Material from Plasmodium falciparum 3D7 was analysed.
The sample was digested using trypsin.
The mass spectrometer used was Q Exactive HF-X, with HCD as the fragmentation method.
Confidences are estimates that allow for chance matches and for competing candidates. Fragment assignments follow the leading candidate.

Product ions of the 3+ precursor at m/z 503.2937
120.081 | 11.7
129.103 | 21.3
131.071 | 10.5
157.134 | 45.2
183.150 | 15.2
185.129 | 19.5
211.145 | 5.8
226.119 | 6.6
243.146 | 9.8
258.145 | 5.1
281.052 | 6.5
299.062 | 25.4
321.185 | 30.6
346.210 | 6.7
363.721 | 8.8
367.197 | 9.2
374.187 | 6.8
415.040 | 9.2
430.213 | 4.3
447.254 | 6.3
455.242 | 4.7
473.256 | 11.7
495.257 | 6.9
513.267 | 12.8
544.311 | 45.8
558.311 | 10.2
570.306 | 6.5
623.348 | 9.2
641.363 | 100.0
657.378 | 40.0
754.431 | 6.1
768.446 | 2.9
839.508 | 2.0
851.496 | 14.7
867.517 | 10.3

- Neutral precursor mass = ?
  Result 1506.859 Da; calc: (m/z − 1.00728) × 3.

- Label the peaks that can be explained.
  346.210 = y3 | 447.254 = y4 | 544.311 = y5 | 641.363 = y6 | 321.185 = y6(2+) | 851.496 = y8 | 185.129 = b2 | 430.213 = b4 | 558.311 = b5 | 657.378 = b6 | 754.431 = b7 | 867.517 = b8 | 129.103 = y1-H2O | 258.145 = y2-NH3 | 623.348 = y6-H2O | 157.134 = a2 | 183.150 = int PL-CO | 211.145 = int PL | 243.146 = int NK | 367.197 = int PPTA | 374.187 = int MNK | 473.256 = int MNKV | 495.257 = int PPTAQ

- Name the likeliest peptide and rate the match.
  ALMNKVPLPPTAQK
Match confidence: 99%

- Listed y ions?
  y3, y4, y5, y6 and y8.

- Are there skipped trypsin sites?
  The count is 1, after K5.

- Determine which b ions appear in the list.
  b2, b4, b5, b6, b7 and b8.